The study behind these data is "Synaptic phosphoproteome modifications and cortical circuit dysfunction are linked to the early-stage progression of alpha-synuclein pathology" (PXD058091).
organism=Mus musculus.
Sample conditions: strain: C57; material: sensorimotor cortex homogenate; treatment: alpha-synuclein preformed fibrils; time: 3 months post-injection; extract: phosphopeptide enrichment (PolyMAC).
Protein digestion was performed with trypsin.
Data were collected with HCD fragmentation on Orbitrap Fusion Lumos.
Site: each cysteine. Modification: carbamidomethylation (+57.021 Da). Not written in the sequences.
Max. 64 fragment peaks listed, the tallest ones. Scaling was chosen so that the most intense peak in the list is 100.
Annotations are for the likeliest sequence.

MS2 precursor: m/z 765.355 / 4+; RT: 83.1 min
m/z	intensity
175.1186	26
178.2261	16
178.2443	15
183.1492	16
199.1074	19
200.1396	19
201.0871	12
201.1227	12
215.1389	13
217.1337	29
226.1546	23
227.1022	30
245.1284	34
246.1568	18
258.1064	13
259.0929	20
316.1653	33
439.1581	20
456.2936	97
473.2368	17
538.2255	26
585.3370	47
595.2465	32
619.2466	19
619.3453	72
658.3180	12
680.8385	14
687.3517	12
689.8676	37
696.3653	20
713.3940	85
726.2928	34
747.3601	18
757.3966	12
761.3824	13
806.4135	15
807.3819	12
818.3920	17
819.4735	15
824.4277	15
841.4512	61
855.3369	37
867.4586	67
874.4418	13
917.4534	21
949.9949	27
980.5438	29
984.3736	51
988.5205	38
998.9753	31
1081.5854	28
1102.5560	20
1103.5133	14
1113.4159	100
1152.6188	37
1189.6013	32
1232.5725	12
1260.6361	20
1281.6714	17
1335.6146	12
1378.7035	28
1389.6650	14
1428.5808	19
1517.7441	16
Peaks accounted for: 175.12 -> y1 +R | 246.16 -> y2 +A | 456.29 -> y4 +PI | 585.34 -> y5 +E | 713.39 -> y6 +Q | 841.45 -> y7 +Q | 988.52 -> y8 +F | 1102.56 -> y9 +N | 1189.60 -> y10 +S | 1260.64 -> y11 +A | 1389.67 -> y12 +E | 1517.74 -> y14 +GA | 1232.57 -> y22 2+ | 439.16 -> b4 | 538.23 -> b5 +V | 595.25 -> b6 +G | 726.29 -> b7 +M | 855.34 -> b8 +E | 984.37 -> b9 +E | 1113.42 -> b10 +E | 1428.58 -> b13 +PFA | 696.37 -> y6-NH3 | 824.43 -> y7-NH3 | 199.11 -> int(EP-CO) | 201.09 -> int(AE) | 217.13 -> int(PF-CO) | 227.10 -> int(EP) | 245.13 -> int(PF) | 258.11 -> int(QE) | 259.09 -> int(EE) | 316.17 -> int(PFA)
Match: DHGEVGMEEEPFALGAEASNFQQEPIAR [very strong, 99%]
Mods: none
Theoretical neutral mass: 3057.3774 Da
Matched intensity: 59%
Observed mass: 3057.391 Da
Order not fixed by the main ion series: D1-E4, P11-A13, G15-A16, P25-I26